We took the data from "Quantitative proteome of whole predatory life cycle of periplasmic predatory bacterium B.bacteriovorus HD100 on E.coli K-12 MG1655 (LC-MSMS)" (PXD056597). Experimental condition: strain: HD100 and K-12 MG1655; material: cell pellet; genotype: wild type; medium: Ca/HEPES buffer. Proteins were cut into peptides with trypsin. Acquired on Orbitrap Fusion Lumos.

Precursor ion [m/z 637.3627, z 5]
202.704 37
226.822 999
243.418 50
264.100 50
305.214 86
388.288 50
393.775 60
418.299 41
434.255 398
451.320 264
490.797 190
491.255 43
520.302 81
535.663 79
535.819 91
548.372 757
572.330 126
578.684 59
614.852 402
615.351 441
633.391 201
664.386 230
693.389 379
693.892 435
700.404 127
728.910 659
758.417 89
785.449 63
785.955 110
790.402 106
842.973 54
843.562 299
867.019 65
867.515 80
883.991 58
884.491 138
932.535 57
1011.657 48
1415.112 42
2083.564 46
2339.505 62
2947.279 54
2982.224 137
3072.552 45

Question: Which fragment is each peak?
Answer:
- y1, 451.32
- y2, 548.37
- y7^2+, 535.82
- y9^2+, 614.85
- y10^2+, 664.39
- b2, 520.30
- b3, 633.39
- b5^2+, 434.26
- b6^2+, 490.80
- b7^2+, 572.33
- b9^2+, 693.39
- b10^2+, 728.91
- b11^2+, 785.45
- b14-H2O^2+, 883.99
- b14-NH3^2+, 884.49
- cleaved tag, 305.21
- y9^2+ 13C, 615.35
- b9^2+ 13C, 693.89
- b11^2+ 13C, 785.96

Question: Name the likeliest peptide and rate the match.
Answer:
  (tmtpro)-NTLPHLYELALGGTAVGTGLNTHPK(tmtpro) (99%)

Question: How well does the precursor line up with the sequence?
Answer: The theoretical value, m/z 637.3622, yields a relative error of +0.8 ppm.

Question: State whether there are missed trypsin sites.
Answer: No.